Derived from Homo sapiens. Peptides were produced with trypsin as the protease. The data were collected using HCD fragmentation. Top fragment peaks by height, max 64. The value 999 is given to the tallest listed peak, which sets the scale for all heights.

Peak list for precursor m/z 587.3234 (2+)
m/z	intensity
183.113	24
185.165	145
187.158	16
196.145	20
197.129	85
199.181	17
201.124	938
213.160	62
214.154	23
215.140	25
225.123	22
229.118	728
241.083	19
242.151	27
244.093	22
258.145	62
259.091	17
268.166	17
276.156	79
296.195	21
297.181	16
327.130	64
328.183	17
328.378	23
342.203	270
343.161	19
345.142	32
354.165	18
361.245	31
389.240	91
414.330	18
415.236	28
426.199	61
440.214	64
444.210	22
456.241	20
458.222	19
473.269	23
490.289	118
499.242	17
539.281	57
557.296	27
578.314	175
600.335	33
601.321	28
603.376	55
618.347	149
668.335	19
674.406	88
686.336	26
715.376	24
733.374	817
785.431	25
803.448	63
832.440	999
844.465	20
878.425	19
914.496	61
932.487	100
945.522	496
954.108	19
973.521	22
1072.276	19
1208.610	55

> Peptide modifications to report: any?
No, there is none to report.

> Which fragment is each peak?
  276.16 y2
  389.24 y3
  490.29 y4
  618.35 y5
  733.37 y6
  832.44 y7
  945.52 y8
  473.27 y8 2+
  229.12 b2
  342.20 b3
  258.15 y2-H2O
  600.34 y5-H2O
  601.32 y5-NH3
  201.12 a2
  578.31 p-H2O 2+
  185.17 internal IV-CO
  197.13 internal TI-H2O
  213.16 internal IV
  215.14 internal TI
  244.09 internal DQ
  327.13 internal DQT-H2O
  343.16 internal VDQ
  345.14 internal DQT
  444.21 internal VDQT
  458.22 internal DQTI

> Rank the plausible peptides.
{"DLIVDQTIEK": "90%", "DLLVDQTIEK": "10%"}
Mass alone cannot separate the I and L versions.

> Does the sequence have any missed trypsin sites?
The peptide contains none.

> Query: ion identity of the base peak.
That's y7 at m/z 832.440, in other words the last 7 residues (VDQTIEK), charge 1+.

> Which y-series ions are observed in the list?
y2, y3, y4, y5, y6, y7 and y8.

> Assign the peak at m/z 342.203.
m/z 342.203 = b3; the first 3 residues (DLI), charge 1+.